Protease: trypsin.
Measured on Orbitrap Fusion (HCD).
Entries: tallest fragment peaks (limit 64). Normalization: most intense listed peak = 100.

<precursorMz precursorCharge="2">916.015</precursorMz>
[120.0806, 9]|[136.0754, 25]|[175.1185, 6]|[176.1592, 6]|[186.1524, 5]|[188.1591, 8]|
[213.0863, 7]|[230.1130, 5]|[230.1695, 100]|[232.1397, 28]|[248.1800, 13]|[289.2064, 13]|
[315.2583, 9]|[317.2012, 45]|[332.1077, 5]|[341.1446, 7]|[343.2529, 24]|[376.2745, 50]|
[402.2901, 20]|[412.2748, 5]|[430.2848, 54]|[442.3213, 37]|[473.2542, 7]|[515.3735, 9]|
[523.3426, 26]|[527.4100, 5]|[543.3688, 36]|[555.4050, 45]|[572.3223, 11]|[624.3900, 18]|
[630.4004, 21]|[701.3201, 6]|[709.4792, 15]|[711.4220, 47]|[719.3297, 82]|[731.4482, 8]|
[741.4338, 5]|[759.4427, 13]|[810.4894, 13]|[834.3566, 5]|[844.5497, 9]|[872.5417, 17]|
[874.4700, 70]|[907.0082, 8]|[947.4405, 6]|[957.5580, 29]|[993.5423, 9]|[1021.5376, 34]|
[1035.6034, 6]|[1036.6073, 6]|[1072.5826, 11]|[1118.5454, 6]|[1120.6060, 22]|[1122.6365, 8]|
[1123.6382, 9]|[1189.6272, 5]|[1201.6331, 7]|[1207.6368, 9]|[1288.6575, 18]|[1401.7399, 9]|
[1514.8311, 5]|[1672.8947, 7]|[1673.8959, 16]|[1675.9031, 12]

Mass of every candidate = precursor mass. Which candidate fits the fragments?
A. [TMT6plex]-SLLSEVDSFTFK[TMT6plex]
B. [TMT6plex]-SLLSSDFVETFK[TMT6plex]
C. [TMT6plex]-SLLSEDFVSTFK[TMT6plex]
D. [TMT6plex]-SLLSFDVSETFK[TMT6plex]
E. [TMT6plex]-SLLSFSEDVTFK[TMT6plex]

Answer: C
Matched b and y ions by option: 14 for A, 12 for B, 20 for C, 12 for D and 13 for E.

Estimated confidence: 99%
Marked peaks:
376.2745,y1
523.3426,y2
624.3900,y3
711.4220,y4
810.4894,y5
957.5580,y6
1072.5826,y7
1201.6331,y8
1288.6575,y9
1401.7399,y10
1514.8311,y11
317.2012,b1
430.2848,b2
543.3688,b3
630.4004,b4
759.4427,b5
874.4700,b6
1021.5376,b7
1120.6060,b8
1207.6368,b9
412.2748,b2-18
741.4338,b5-18
1189.6272,b9-18
289.2064,a1
402.2901,a2
515.3735,a3
731.4482,a5
993.5423,a7
907.0082,precursor-18^2
332.1077,internal-SED
120.0806,imm(F)
230.1695,intact tag